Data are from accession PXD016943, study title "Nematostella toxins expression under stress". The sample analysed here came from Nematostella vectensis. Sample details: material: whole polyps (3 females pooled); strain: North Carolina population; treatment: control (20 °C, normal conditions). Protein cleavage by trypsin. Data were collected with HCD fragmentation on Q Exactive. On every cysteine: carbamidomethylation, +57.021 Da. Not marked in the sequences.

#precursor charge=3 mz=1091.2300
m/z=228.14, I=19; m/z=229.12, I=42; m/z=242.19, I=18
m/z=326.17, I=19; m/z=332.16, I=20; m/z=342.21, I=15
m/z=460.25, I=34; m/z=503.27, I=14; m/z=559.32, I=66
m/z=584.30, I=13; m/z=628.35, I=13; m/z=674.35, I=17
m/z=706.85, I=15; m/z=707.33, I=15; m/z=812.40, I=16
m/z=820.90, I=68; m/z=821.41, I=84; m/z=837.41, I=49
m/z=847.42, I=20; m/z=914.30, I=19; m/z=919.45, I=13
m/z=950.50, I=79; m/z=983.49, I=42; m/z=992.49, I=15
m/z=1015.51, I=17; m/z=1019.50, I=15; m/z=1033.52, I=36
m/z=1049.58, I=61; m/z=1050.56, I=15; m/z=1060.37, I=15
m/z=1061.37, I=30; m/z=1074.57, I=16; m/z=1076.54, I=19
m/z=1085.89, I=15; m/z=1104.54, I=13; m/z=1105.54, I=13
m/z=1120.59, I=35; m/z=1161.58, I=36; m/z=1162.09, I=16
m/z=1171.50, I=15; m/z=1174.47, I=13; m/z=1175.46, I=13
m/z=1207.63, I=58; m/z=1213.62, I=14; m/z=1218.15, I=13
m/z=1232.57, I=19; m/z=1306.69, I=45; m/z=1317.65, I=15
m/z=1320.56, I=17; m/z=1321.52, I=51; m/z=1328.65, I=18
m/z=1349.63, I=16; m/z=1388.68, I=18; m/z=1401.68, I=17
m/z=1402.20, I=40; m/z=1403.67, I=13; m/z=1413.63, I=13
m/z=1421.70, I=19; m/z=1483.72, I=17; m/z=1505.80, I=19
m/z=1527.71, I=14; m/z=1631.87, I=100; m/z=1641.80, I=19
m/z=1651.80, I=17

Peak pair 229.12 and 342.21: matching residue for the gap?
Between the peaks lies a gap of 113.09, matching leucine or isoleucine (L/I), for which the residue mass is 113.08.

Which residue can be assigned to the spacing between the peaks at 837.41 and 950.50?
The gap equals 113.09 and corresponds to leucine or isoleucine (L/I), which has a residue mass of 113.08.

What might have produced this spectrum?
IDIKFDDGDKIQHDPLDVSAVIYDVTPSR
Confidence: 0.99

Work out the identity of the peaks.
460.25 y4; 559.32 y5; 674.35 y6; 837.41 y7; 950.50 y8; 1049.58 y9; 1120.59 y10; 1207.63 y11; 1306.69 y12; 1631.87 y15; 1401.68 y25 2+; 229.12 b2; 342.21 b3; 847.42 b7; 820.90 b14 2+; 983.49 b17 2+; 1076.54 b19 2+; 1161.58 b21 2+; 1218.15 b22 2+; 812.40 b14-NH3 2+; 242.19 IK internal; 326.17 DPL internal; 821.41 b14 2+ 13C

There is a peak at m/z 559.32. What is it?
Assignment for m/z 559.32: y5, i.e. the last 5 residues (VTPSR), charge 1+.

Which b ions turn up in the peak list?
b2, b3, b7, b14, b17, b19, b21 and b22.

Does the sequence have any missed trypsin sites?
Count: 2. Location: after K4 and K10.